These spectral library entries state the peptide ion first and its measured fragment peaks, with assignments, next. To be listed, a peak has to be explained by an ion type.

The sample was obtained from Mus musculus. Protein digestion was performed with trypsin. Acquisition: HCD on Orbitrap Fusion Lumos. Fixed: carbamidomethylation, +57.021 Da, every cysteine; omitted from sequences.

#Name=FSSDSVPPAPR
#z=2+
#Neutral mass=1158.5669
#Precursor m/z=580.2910
120.080, 0.18 imm F
175.118, 0.07 y1
207.112, 0.13 a2
217.096, 0.04 b2-H2O
235.107, 0.09 b2
255.144, 0.04 y2-NH3
269.160, 0.05 y5++
272.087, 0.04 int SSD-H2O
272.171, 0.03 y2
290.099, 0.05 int SSD
304.126, 0.03 b3-H2O
322.139, 0.03 b3
440.261, 0.05 y4
520.288, 0.06 y5-NH3
537.314, 1.00 y5
636.384, 0.07 y6
723.415, 0.11 y7
838.448, 0.06 y8
925.476, 0.14 y9
1012.512, 0.06 y10
END
Confidence in the match: 99%